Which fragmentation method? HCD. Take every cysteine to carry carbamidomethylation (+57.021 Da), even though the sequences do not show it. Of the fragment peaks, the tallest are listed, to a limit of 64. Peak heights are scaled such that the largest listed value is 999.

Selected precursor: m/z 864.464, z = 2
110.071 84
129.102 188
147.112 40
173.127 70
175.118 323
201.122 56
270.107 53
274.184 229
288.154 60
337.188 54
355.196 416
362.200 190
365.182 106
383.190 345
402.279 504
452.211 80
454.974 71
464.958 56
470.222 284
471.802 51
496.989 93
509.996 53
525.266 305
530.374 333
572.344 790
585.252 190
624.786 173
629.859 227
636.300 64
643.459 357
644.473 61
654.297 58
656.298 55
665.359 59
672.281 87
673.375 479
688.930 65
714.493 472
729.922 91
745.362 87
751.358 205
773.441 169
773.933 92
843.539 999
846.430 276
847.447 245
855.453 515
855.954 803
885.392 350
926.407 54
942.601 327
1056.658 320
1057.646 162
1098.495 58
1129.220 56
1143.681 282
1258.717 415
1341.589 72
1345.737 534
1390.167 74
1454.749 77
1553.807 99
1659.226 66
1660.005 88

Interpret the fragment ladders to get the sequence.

The precursor at m/z 864.464 with charge 2+ has a neutral mass of 1726.913 Da.

y series | from C-terminus | start H2O + H+ (19.018):
y? 402.279: +383.261 = an unread stretch
y? 530.374: +128.095 = K
y? 643.459: +113.085 = L/I
y? 714.493: +71.034 = A
y? 843.539: +129.046 = E
y? 942.601: +99.062 = V
y? 1056.658: +114.057 = N
y? 1143.681: +87.023 = S
y? 1258.717: +115.036 = D
y? 1345.737: +87.020 = S
MH+ exceeds the last y ion by 382.18, corresponding to an unread stretch

b ladder from the N-terminus, baseline proton = 1.007:
b? 270.107: +269.100 = an unread stretch
b? 383.190: +113.083 = L/I
b? 470.222: +87.032 = S
b? 585.252: +115.030 = D
b? 672.281: +87.029 = S
b? 885.392: +213.111 = a gap that fits G + R, or N + V (order open)
b? 1454.749: +569.357 = an unread stretch
(MH+ - H2O) less the final b ion: 255.16 = a gap that fits R + V (order open)

Joining the ladders at b 1454.749 and y 402.279: 128.10 = K

Putting the steps together: (269.100 Da)LSDSNVEALKK(255.16 Da). This is not a full sequence. L is written for L/I.

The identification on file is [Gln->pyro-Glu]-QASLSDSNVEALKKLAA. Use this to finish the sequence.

- [Gln->pyro-Glu]-QAS: calculated 269.101, observed 269.100
- LAA: calculated 255.158, observed 255.16
Its calculated mass is 1726.910 Da, and the precursor gives 1726.913.

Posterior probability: 99%
Peak annotations: 270.11 -> b3, 365.18 -> b4-H2O, 383.19 -> b4, 402.28 -> y4, 452.21 -> b5-H2O, 470.22 -> b5, 471.80 -> y9^2, 530.37 -> y5, 572.34 -> y11^2, 585.25 -> b6, 629.86 -> y12^2, 643.46 -> y6, 672.28 -> b7, 673.38 -> y13^2, 714.49 -> y7, 729.92 -> y14^2, 773.44 -> y15^2, 843.54 -> y8, 855.45 -> parent-H2O^2, 855.95 -> parent-NH3^2, 885.39 -> b9, 942.60 -> y9, 1056.66 -> y10, 1143.68 -> y11, 1258.72 -> y12, 1345.74 -> y13, 1454.75 -> b14